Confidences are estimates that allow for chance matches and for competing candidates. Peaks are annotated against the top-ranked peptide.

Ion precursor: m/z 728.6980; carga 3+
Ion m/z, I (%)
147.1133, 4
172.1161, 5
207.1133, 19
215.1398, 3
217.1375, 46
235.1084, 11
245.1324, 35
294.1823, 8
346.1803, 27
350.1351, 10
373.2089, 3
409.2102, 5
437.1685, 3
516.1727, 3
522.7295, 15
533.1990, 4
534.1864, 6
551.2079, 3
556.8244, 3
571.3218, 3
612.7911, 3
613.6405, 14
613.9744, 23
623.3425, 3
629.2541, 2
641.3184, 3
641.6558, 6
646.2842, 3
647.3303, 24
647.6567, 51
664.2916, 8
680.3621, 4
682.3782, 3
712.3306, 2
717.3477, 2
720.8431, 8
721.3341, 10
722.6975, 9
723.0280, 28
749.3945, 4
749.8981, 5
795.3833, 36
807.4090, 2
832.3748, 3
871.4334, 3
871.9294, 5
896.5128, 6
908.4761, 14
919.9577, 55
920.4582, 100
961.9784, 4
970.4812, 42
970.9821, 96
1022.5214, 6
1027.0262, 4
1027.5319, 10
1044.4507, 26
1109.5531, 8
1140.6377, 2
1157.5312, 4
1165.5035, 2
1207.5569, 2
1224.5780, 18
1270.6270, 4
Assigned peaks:
  147.1133 y1
  217.1375 a2
  245.1324 b2
  346.1803 b3
  373.2089 y3
  522.7295 y9++
  613.6405 y16+++
  613.9744 y16+++ isotope
  682.3782 int PEDVKL
  717.3477 y6
  722.6975 precursor-H2O+++
  723.0280 precursor-NH3+++
  749.3945 y13++
  749.8981 y13++ isotope
  832.3748 y7
  871.4334 y15++
  871.9294 y15++ isotope
  919.9577 y16++
  920.4582 y16++ isotope
  970.4812 y17++
  970.9821 y17++ isotope
  1027.0262 y18++
  1044.4507 y9
  1140.6377 b10
  1157.5312 y10
  1270.6270 y11
Matches: {"MITPEDVKLLPDDENTPEK": "99%"}
Mods: none
Chemical formula: C94H154N22O35S
Bond coverage: 12 of 18
Protein's organism: Homo sapiens
Measured neutral mass: 2183.072 Da
Stretches of unproven order: E5-D6, V7-K8, P11-D12, E14-T16, P17-E18

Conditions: The sample comes from Homo sapiens. Proteolytic enzyme: trypsin. Fragmentation: HCD.